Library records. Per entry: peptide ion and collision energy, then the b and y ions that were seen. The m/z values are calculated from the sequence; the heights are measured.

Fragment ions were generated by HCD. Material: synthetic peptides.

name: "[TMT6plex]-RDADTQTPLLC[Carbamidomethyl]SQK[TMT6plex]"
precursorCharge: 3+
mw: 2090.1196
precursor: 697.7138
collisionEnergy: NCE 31
ms2:
  - mz: 251.153
    intensity: 6
    ion: "b2++"
  - mz: 286.671
    intensity: 1
    ion: "b3++"
  - mz: 296.187
    intensity: 1
    ion: "y3++"
  - mz: 344.185
    intensity: 39
    ion: "b4++"
  - mz: 376.202
    intensity: 9
    ion: "y4++"
  - mz: 376.276
    intensity: 24
    ion: "y1"
  - mz: 386.271
    intensity: 2
    ion: "b1"
  - mz: 394.709
    intensity: 3
    ion: "b5++"
  - mz: 432.744
    intensity: 5
    ion: "y5++"
  - mz: 458.738
    intensity: 19
    ion: "b6++"
  - mz: 501.298
    intensity: 2
    ion: "b2"
  - mz: 504.334
    intensity: 22
    ion: "y2"
  - mz: 509.262
    intensity: 45
    ion: "b7++"
  - mz: 537.813
    intensity: 34
    ion: "y7++"
  - mz: 557.788
    intensity: 14
    ion: "b8++"
  - mz: 588.336
    intensity: 5
    ion: "y8++"
  - mz: 591.366
    intensity: 56
    ion: "y3"
  - mz: 614.330
    intensity: 73
    ion: "b9++"
  - mz: 670.872
    intensity: 41
    ion: "b10++"
  - mz: 687.362
    intensity: 11
    ion: "b4"
  - mz: 750.888
    intensity: 14
    ion: "b11++"
  - mz: 751.397
    intensity: 100
    ion: "y4"
  - mz: 788.410
    intensity: 2
    ion: "b5"
  - mz: 794.404
    intensity: 5
    ion: "b12++"
  - mz: 795.922
    intensity: 1
    ion: "y12++"
  - mz: 858.433
    intensity: 4
    ion: "b13++"
  - mz: 864.481
    intensity: 40
    ion: "y5"
  - mz: 916.469
    intensity: 10
    ion: "b6"
  - mz: 977.565
    intensity: 10
    ion: "y6"
  - mz: 1017.516
    intensity: 22
    ion: "b7"
  - mz: 1074.618
    intensity: 37
    ion: "y7"
  - mz: 1175.666
    intensity: 4
    ion: "y8"
  - mz: 1227.653
    intensity: 10
    ion: "b9"
  - mz: 1340.737
    intensity: 6
    ion: "b10"
  - mz: 1404.772
    intensity: 6
    ion: "y10"

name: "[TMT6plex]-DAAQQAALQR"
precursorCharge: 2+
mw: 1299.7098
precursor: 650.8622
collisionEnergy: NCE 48
ms2:
  - mz: 175.119
    intensity: 100
    ion: "y1"
  - mz: 303.178
    intensity: 14
    ion: "y2"
  - mz: 345.197
    intensity: 81
    ion: "b1"
  - mz: 416.234
    intensity: 47
    ion: "b2"
  - mz: 487.271
    intensity: 68
    ion: "b3"
  - mz: 558.336
    intensity: 7
    ion: "y5"
  - mz: 615.330
    intensity: 43
    ion: "b4"
  - mz: 686.394
    intensity: 3
    ion: "y6"
  - mz: 743.389
    intensity: 24
    ion: "b5"
  - mz: 814.426
    intensity: 18
    ion: "b6"
  - mz: 885.463
    intensity: 11
    ion: "b7"
  - mz: 956.527
    intensity: 16
    ion: "y9"
  - mz: 1126.605
    intensity: 1
    ion: "b9"

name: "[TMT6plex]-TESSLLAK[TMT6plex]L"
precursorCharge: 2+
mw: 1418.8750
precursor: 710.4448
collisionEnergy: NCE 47
ms2:
  - mz: 331.218
    intensity: 42
    ion: "b1"
  - mz: 460.260
    intensity: 51
    ion: "b2"
  - mz: 489.360
    intensity: 32
    ion: "y2"
  - mz: 547.292
    intensity: 39
    ion: "b3"
  - mz: 560.397
    intensity: 41
    ion: "y3"
  - mz: 634.325
    intensity: 100
    ion: "b4"
  - mz: 673.481
    intensity: 22
    ion: "y4"
  - mz: 747.409
    intensity: 65
    ion: "b5"
  - mz: 786.565
    intensity: 5
    ion: "y5"
  - mz: 860.493
    intensity: 37
    ion: "b6"
  - mz: 873.597
    intensity: 4
    ion: "y6"
  - mz: 931.530
    intensity: 13
    ion: "b7"
  - mz: 960.629
    intensity: 3
    ion: "y7"
  - mz: 1089.672
    intensity: 3
    ion: "y8"

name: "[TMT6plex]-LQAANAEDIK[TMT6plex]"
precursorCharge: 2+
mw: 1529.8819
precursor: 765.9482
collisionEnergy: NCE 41
ms2:
  - mz: 343.254
    intensity: 85
    ion: "b1"
  - mz: 376.276
    intensity: 67
    ion: "y1"
  - mz: 471.313
    intensity: 100
    ion: "b2"
  - mz: 489.360
    intensity: 88
    ion: "y2"
  - mz: 542.350
    intensity: 56
    ion: "b3"
  - mz: 604.387
    intensity: 20
    ion: "y3"
  - mz: 613.387
    intensity: 34
    ion: "b4"
  - mz: 727.430
    intensity: 35
    ion: "b5"
  - mz: 733.429
    intensity: 12
    ion: "y4"
  - mz: 798.467
    intensity: 13
    ion: "b6"
  - mz: 804.466
    intensity: 13
    ion: "y5"
  - mz: 918.509
    intensity: 10
    ion: "y6"
  - mz: 927.510
    intensity: 11
    ion: "b7"
  - mz: 989.547
    intensity: 10
    ion: "y7"
  - mz: 1042.537
    intensity: 35
    ion: "b8"
  - mz: 1060.584
    intensity: 10
    ion: "y8"
  - mz: 1155.621
    intensity: 3
    ion: "b9"
  - mz: 1188.642
    intensity: 4
    ion: "y9"

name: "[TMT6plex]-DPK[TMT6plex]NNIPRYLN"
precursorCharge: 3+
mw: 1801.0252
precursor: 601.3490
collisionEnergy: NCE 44
ms2:
  - mz: 133.061
    intensity: 6
    ion: "y1"
  - mz: 246.145
    intensity: 1
    ion: "y2"
  - mz: 345.197
    intensity: 100
    ion: "b1"
  - mz: 400.258
    intensity: 10
    ion: "b3++"
  - mz: 442.250
    intensity: 2
    ion: "b2"
  - mz: 457.279
    intensity: 21
    ion: "b4++"
  - mz: 514.300
    intensity: 54
    ion: "b5++"
  - mz: 565.309
    intensity: 2
    ion: "y4"
  - mz: 570.843
    intensity: 11
    ion: "b6++"
  - mz: 619.369
    intensity: 2
    ion: "b7++"
  - mz: 662.362
    intensity: 14
    ion: "y5"
  - mz: 680.899
    intensity: 1
    ion: "y9++"
  - mz: 729.425
    intensity: 10
    ion: "y10++"
  - mz: 775.446
    intensity: 3
    ion: "y6"
  - mz: 889.489
    intensity: 2
    ion: "y7"
  - mz: 1003.532
    intensity: 2
    ion: "y8"
  - mz: 1027.594
    intensity: 2
    ion: "b5"

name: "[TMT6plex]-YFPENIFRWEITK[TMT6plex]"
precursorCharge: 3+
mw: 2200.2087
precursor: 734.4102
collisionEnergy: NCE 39
ms2:
  - mz: 376.276
    intensity: 66
    ion: "y1"
  - mz: 393.234
    intensity: 100
    ion: "b1"
  - mz: 477.323
    intensity: 56
    ion: "y2"
  - mz: 531.319
    intensity: 7
    ion: "y6++"
  - mz: 540.302
    intensity: 91
    ion: "b2"
  - mz: 590.407
    intensity: 48
    ion: "y3"
  - mz: 604.853
    intensity: 5
    ion: "y7++"
  - mz: 637.355
    intensity: 3
    ion: "b3"
  - mz: 648.851
    intensity: 13
    ion: "b8++"
  - mz: 661.395
    intensity: 6
    ion: "y8++"
  - mz: 718.417
    intensity: 22
    ion: "y9++"
  - mz: 719.450
    intensity: 34
    ion: "y4"
  - mz: 766.397
    intensity: 38
    ion: "b4"
  - mz: 782.938
    intensity: 4
    ion: "y10++"
  - mz: 806.411
    intensity: 14
    ion: "b10++"
  - mz: 831.464
    intensity: 54
    ion: "y11++"
  - mz: 862.954
    intensity: 4
    ion: "b11++"
  - mz: 880.440
    intensity: 73
    ion: "b5"
  - mz: 904.998
    intensity: 32
    ion: "y12++"
  - mz: 905.529
    intensity: 68
    ion: "y5"
  - mz: 913.477
    intensity: 4
    ion: "b12++"
  - mz: 993.524
    intensity: 24
    ion: "b6"
  - mz: 1140.593
    intensity: 10
    ion: "b7"
  - mz: 1208.699
    intensity: 3
    ion: "y7"
  - mz: 1661.921
    intensity: 12
    ion: "y11"

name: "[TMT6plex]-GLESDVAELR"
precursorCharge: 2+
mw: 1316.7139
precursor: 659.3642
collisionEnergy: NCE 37
ms2:
  - mz: 175.119
    intensity: 51
    ion: "y1"
  - mz: 287.192
    intensity: 14
    ion: "b1"
  - mz: 288.203
    intensity: 89
    ion: "y2"
  - mz: 400.276
    intensity: 12
    ion: "b2"
  - mz: 417.246
    intensity: 2
    ion: "y3"
  - mz: 488.283
    intensity: 5
    ion: "y4"
  - mz: 529.318
    intensity: 19
    ion: "b3"
  - mz: 587.351
    intensity: 68
    ion: "y5"
  - mz: 616.350
    intensity: 6
    ion: "b4"
  - mz: 702.378
    intensity: 4
    ion: "y6"
  - mz: 731.377
    intensity: 100
    ion: "b5"
  - mz: 789.410
    intensity: 15
    ion: "y7"
  - mz: 830.446
    intensity: 32
    ion: "b6"
  - mz: 901.483
    intensity: 37
    ion: "b7"
  - mz: 918.453
    intensity: 9
    ion: "y8"
  - mz: 1030.525
    intensity: 50
    ion: "b8"
  - mz: 1031.537
    intensity: 21
    ion: "y9"
  - mz: 1143.609
    intensity: 12
    ion: "b9"

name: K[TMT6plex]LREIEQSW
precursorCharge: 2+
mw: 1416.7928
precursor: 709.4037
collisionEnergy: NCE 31
ms2:
  - mz: 205.097
    intensity: 54
    ion: "y1"
  - mz: 292.129
    intensity: 52
    ion: "y2"
  - mz: 378.750
    intensity: 22
    ion: "b4++"
  - mz: 420.188
    intensity: 6
    ion: "y3"
  - mz: 435.292
    intensity: 15
    ion: "b5++"
  - mz: 499.813
    intensity: 77
    ion: "b6++"
  - mz: 563.843
    intensity: 100
    ion: "b7++"
  - mz: 607.359
    intensity: 95
    ion: "b8++"
  - mz: 756.493
    intensity: 40
    ion: "b4"
  - mz: 869.577
    intensity: 34
    ion: "b5"
  - mz: 998.620
    intensity: 80
    ion: "b6"
  - mz: 1126.678
    intensity: 36
    ion: "b7"
  - mz: 1213.710
    intensity: 17
    ion: "b8"

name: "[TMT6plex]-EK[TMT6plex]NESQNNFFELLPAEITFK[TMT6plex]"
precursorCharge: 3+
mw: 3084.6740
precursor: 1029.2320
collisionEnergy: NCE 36
ms2:
  - mz: 359.213
    intensity: 3
    ion: "b1"
  - mz: 376.276
    intensity: 23
    ion: "y1"
  - mz: 480.282
    intensity: 4
    ion: "b4++"
  - mz: 517.808
    intensity: 3
    ion: "y7++"
  - mz: 523.344
    intensity: 23
    ion: "y2"
  - mz: 523.798
    intensity: 3
    ion: "b5++"
  - mz: 587.827
    intensity: 7
    ion: "b6++"
  - mz: 624.392
    intensity: 35
    ion: "y3"
  - mz: 644.849
    intensity: 17
    ion: "b7++"
  - mz: 701.870
    intensity: 47
    ion: "b8++"
  - mz: 716.471
    intensity: 2
    ion: "b2"
  - mz: 737.476
    intensity: 17
    ion: "y4"
  - mz: 775.404
    intensity: 44
    ion: "b9++"
  - mz: 830.514
    intensity: 2
    ion: "b3"
  - mz: 848.938
    intensity: 24
    ion: "b10++"
  - mz: 866.518
    intensity: 10
    ion: "y5"
  - mz: 913.460
    intensity: 64
    ion: "b11++"
  - mz: 937.556
    intensity: 9
    ion: "y6"
  - mz: 956.525
    intensity: 7
    ion: "y14++"
  - mz: 959.556
    intensity: 5
    ion: "b4"
  - mz: 970.002
    intensity: 18
    ion: "b12++"
  - mz: 1026.544
    intensity: 2
    ion: "b13++"
  - mz: 1034.608
    intensity: 100
    ion: "y7"
  - mz: 1046.588
    intensity: 4
    ion: "b5"
  - mz: 1147.692
    intensity: 11
    ion: "y8"
  - mz: 1174.647
    intensity: 5
    ion: "b6"
  - mz: 1260.776
    intensity: 4
    ion: "y9"
  - mz: 1288.690
    intensity: 4
    ion: "b7"
  - mz: 1389.819
    intensity: 3
    ion: "y10"
  - mz: 1402.733
    intensity: 4
    ion: "b8"
  - mz: 1536.887
    intensity: 1
    ion: "y11"
  - mz: 1549.801
    intensity: 2
    ion: "b9"
  - mz: 1825.912
    intensity: 2
    ion: "b11"